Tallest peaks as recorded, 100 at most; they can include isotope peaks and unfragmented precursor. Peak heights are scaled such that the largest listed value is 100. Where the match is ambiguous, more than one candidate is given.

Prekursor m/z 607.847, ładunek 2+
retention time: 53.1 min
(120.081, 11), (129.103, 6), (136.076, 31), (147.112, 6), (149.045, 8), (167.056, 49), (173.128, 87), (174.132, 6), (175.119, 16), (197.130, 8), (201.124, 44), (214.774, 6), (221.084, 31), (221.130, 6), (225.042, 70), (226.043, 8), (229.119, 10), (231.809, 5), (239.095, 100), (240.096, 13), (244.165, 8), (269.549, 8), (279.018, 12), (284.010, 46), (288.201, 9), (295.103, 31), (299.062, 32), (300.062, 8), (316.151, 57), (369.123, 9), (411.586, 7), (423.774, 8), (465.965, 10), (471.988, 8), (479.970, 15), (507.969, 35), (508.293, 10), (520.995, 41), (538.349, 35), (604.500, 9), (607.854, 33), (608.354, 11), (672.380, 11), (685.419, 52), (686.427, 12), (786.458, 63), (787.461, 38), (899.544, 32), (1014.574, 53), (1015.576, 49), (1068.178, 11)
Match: SLDLTFHLLR (strong, 90%) or SIDLTFHLLR (very weak, 10%)
Explained intensity: 45% | Neutral mass: 1213.679 Da
Fragment ions (best match):
m/z 120.081: imm(F)
m/z 173.128: a2
m/z 174.132: a2 isotope
m/z 175.119: y1
m/z 201.124: b2
m/z 229.119: internal-LD
m/z 288.201: y2
m/z 316.151: b3
m/z 538.349: y4
m/z 685.419: y5
m/z 686.427: y5 isotope
m/z 786.458: y6
m/z 787.461: y6 isotope
m/z 899.544: y7
m/z 1014.574: y8
m/z 1015.576: y8 isotope

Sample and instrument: Material from Homo sapiens was analysed. MS/MS fragmentation: HCD.